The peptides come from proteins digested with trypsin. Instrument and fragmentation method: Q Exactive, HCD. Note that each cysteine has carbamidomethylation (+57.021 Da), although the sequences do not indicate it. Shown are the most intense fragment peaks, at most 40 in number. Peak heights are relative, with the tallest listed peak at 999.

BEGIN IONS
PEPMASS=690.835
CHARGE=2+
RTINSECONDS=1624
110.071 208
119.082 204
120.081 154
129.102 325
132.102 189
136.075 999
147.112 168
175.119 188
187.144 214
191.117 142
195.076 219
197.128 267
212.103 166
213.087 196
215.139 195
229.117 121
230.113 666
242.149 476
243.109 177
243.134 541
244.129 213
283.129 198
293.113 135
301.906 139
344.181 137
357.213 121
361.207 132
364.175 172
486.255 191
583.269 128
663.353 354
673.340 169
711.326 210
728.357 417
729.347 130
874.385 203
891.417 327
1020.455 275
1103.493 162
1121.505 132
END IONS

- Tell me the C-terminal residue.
  The residue is leucine or isoleucine (L/I).

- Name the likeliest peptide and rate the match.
  KDIENQYETQI
Est. probability: 99%

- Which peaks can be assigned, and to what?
  132.102 -> y(1); 361.207 -> y(3); 244.129 -> b(2); 357.213 -> b(3); 486.255 -> b(4); 728.357 -> b(6); 891.417 -> b(7); 1020.455 -> b(8); 1121.505 -> b(9); 242.149 -> y(2)-H2O; 243.134 -> y(2)-NH3; 344.181 -> y(3)-NH3; 583.269 -> b(5)-NH3; 711.326 -> b(6)-NH3; 874.385 -> b(7)-NH3; 1103.493 -> b(9)-H2O; 212.103 -> TQ-H2O internal; 229.117 -> DI internal; 230.113 -> TQ internal; 243.109 -> NQ internal; 293.113 -> YE internal; 136.075 -> imm. Y